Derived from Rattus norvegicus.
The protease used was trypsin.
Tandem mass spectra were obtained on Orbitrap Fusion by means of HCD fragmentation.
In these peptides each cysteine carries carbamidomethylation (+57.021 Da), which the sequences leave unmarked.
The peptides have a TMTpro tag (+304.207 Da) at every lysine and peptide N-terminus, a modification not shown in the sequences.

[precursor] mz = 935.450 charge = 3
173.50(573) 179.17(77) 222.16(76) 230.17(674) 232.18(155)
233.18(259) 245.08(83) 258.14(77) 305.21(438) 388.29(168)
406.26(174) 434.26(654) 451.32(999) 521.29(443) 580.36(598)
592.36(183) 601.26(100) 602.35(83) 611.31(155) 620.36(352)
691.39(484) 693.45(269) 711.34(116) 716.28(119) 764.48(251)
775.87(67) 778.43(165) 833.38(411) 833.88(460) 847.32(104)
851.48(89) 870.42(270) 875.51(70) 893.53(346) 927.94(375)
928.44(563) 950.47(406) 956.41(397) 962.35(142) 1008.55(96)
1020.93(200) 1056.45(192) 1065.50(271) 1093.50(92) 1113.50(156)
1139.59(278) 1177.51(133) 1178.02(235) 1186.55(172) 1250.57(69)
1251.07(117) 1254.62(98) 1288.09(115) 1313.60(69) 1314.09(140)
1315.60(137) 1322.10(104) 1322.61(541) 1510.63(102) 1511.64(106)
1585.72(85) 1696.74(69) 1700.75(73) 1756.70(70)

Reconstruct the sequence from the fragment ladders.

The precursor sits at m/z 935.450 with charge 3+, so the neutral mass is 2803.328 Da.

y series | from C-terminus | start H2O + H+ (19.018):
y1 451.32: +432.30 = K(+304.21)
y2 580.36: +129.04 = E
y3 693.45: +113.09 = L/I
y4 764.48: +71.03 = A
y5 893.53: +129.05 = E
y6 1008.55: +115.02 = D
y7 1139.59: +131.04 = M
y8 1254.62: +115.03 = D
Step from the last y ion to MH+: 1549.72 = an unassigned stretch

b ladder (N-terminus first), start = proton (1.007):
b1 434.26: +433.25 = E with the terminal +304.21
b2 521.29: +87.03 = S
b3 620.36: +99.07 = V
b4 691.39: +71.03 = A
b5 778.43: +87.04 = S
b7 950.47: +172.04 = a gap that may be D + G (this step gives no order)
b8 1065.50: +115.03 = D

Between the cleavages of b 1065.50 and y 1254.62, by the precursor mass: 485.22 = an unassigned stretch

Reading, N- to C-terminus: ESVAS[172.04 Da]D[485.22 Da]DMDEALEK (unresolved stretches are given as masses). Leu and Ile weigh the same, so both are written L.

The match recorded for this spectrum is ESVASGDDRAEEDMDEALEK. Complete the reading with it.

172.04: GD, 172.048 by calculation
485.22: RAEE, 485.223 by calculation
Calculated mass 2803.331 Da; observed 2803.328 Da.

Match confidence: 0.99
Labelled peaks: 451.32 [y(1)], 434.26 [b(1)], 580.36 [y(2)], 928.44 [y(13)++ isotope], 691.39 [b(4)], 833.88 [b(13)++ isotope], 521.29 [b(2)], 305.21 [whole tag], 833.38 [b(13)++], 950.47 [b(7)], 956.41 [b(15)++], 927.94 [y(13)++], 620.36 [b(3)], 893.53 [y(5)], 1139.59 [y(7)], 1065.50 [b(8)], 870.42 [y(12)++], 693.45 [y(3)], 764.48 [y(4)], 1178.02 [b(19)++ isotope], 1020.93 [b(16)++], 1056.45 [b(17)++], 592.36 [a(3)], 406.26 [a(1)], 778.43 [b(5)], 611.31 [b(9)++], 1177.51 [b(19)++], 711.34 [b(11)++], 1254.62 [y(8)], 1008.55 [y(6)], 602.35 [b(3)-H2O], 245.08 [internal-ED], 258.14 [internal-SVA], 875.51 [y(5)-H2O], 775.87 [b(12)++]